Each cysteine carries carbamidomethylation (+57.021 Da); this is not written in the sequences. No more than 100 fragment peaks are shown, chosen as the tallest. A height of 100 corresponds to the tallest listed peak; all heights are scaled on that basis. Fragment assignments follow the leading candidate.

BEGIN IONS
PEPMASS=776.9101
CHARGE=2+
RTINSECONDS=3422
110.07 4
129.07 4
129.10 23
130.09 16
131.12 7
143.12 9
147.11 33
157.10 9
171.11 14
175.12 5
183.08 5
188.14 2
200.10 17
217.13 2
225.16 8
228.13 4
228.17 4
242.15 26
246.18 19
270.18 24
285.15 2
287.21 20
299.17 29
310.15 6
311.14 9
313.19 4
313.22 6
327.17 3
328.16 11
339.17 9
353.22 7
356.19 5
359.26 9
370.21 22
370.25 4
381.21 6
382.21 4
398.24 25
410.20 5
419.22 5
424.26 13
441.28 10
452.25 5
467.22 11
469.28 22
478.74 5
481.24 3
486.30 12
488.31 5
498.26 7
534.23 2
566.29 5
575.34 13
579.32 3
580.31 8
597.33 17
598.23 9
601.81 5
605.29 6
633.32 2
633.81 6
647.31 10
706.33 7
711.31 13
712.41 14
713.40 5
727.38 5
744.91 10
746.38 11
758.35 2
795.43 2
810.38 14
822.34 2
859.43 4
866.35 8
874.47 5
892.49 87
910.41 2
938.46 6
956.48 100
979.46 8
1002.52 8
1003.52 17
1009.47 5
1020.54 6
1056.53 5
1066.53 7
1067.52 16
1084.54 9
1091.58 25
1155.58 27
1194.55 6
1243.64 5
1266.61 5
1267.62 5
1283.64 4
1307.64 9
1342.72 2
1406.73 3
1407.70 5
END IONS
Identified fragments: 147.11 y1, 246.18 y2, 359.26 y3, 488.31 y4, 575.34 y5, 859.43 y7, 956.48 y8, 478.74 y8++, 1084.54 y9, 1155.58 y10, 1283.64 y11, 727.38 y13++, 157.10 b2, 270.18 b3, 398.24 b4, 469.28 b5, 597.33 b6, 1194.55 b11, 1307.64 b12, 130.09 y1-NH3, 228.17 y2-H2O, 795.43 y7-CH4SO, 892.49 y8-CH4SO, 1020.54 y9-CH4SO, 1066.53 y9-H2O, 1067.52 y9-NH3, 1091.58 y10-CH4SO, 1266.61 y11-NH3, 633.32 y11-H2O++, 633.81 y11-NH3++, 381.21 b4-NH3, 452.25 b5-NH3, 579.32 b6-H2O, 580.31 b6-NH3, 1243.64 b12-CH4SO, 1342.72 b13-CH4SO, 129.10 a2, 370.25 a4, 744.91 precursor-CH4SO++, 143.12 int(GL-CO), 171.11 int(GL), 200.10 int(QA), 242.15 int(LQ), 299.17 int(GLQ), 313.19 int(LQA), 328.16 int(QAQ), 370.21 int(GLQA), 467.22 int(HSEL), 598.23 int(PM(ox)HSE), 711.31 int(PM(ox)HSEL), 110.07 imm H, 1267.62 y11-NH3 13C
Ranking:
1. VGLQAQPM(ox)HSELVK (0.99)
Modified residues: oxidation on M8
Molecular formula: C67H113N19O21S
Precursor mass error: -1.5 ppm
Explained intensity: 70%
Bonds covered: 12 of 13
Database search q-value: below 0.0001
Organism: Mus musculus
Observed mass: 1551.806 Da
Order not fixed by the main ion series: M8-H9

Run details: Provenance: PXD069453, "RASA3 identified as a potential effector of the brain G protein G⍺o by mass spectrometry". Species of origin: Mus musculus. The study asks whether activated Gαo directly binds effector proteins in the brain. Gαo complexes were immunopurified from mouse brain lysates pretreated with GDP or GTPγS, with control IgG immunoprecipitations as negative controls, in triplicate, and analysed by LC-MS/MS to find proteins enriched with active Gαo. Conditions of this sample: material: whole brain lysate immunoprecipitate; treatment: anti-Gαo IP, GTPγS; dose: 100 µM nucleotide; extract: gel plug in-gel tryptic digest. The proteins underwent trypsin digestion. Spectra were recorded on Q Exactive Plus using HCD fragmentation.